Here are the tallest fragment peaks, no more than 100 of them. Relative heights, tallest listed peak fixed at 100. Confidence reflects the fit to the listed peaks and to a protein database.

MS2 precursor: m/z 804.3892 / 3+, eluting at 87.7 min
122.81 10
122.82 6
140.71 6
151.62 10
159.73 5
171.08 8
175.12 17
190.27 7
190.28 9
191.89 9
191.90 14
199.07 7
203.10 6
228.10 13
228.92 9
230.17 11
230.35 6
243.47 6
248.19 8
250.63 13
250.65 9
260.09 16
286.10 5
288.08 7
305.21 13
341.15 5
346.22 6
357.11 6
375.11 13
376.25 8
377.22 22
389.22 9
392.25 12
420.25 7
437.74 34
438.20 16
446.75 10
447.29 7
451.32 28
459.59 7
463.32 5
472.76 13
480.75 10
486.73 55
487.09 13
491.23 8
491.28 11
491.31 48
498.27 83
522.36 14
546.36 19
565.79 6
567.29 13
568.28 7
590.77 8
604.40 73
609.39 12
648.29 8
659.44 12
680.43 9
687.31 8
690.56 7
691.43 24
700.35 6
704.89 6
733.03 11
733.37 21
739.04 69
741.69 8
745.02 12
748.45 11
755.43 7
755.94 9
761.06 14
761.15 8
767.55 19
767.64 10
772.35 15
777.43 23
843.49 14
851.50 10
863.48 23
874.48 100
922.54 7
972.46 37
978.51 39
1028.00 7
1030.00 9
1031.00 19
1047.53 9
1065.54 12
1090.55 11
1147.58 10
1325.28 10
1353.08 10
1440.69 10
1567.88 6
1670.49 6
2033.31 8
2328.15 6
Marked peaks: y1+ +R 175.12 | y4+ +PPE 498.27 | y7++ +PLS(ph) 438.20 | y8+ +P 972.46 | y8++ 486.73 | b1+ +(tmtpro)-S 392.25 | b2+ +V 491.31 | b3+ +L 604.40 | b4+ +S 691.43 | b5+ +G 748.45 | b6+ +D 863.48 | b7+ +D 978.51 | b8+ +S 1065.54 | y5-H3PO4+ 567.29 | y7-H3PO4+ 777.43 | y7-H3PO4++ 389.22 | y8-H3PO4+ 874.48 | y8-H3PO4++ 437.74 | y10-H3PO4+ 1090.55 | y11-H3PO4+ 1147.58 | b8-H2O+ 1047.53 | a2+ 463.32 | internal SGD 260.09 | internal GDD 288.08 | internal SGDD 375.11 | tag ion 305.21
Call: (tmtpro)-SVLSGDDSTGSEPPLS(ph)PPER
P(correct): 90%
Also possible: n/a
Molecular formula: C92[13C]7H161N24[15N]2O41P
Intensity explained: 48%
Bonds covered: 12 of 19
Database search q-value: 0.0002
Species: Mus musculus
Stretches of unproven order: T9-E12, P14-S16, P17-E19

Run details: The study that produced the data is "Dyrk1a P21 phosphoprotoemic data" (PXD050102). The biological source of the sample is Mus musculus. Conditions of this sample: material: whole brain; time: postnatal day 21; extract: phosphopeptide immunoaffinity enrichment. The digestion used trypsin. The spectra come from Orbitrap Fusion, and fragmentation was by HCD.